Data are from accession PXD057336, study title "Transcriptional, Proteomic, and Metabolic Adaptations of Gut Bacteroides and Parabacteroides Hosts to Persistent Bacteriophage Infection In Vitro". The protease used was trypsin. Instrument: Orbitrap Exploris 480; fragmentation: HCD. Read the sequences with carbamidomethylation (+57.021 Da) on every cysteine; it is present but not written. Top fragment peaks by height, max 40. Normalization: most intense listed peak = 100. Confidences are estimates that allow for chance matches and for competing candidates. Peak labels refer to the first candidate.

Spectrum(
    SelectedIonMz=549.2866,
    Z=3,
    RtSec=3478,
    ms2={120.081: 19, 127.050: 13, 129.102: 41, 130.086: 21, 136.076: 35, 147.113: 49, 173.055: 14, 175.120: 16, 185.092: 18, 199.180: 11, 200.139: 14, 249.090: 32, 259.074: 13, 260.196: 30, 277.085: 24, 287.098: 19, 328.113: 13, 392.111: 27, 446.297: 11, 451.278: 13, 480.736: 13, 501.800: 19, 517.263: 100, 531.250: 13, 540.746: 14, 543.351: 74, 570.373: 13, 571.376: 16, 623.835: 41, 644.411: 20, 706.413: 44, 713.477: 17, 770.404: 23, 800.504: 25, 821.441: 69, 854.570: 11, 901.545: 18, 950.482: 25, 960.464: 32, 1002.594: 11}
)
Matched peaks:
b2 173.055
y1 175.120
y3-NH3(2+) 200.139
b3 287.098
y8(2+) 451.278
y9(2+) 501.800
y11(2+) 623.835
y5 644.411
y7 800.504
y8 901.545
y9 1002.594
What it could be:
* GDNIDETTGVDIIKR [99%]
Elemental formula: C68H116N20O27 | Theoretical neutral mass: 1644.8319 Da | Intensity explained: 20% | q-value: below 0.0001 | Taxon: Bacteroides intestinalis | Observed mass: 1644.838 Da
Probable second peptide in the scan: M(ox)EDYPSVLK [z=2] - y1 147.113, y2 260.196, b2 277.085, b3 392.111, y4 446.297, y5 543.351, y6 706.413, y7 821.441, y8 950.482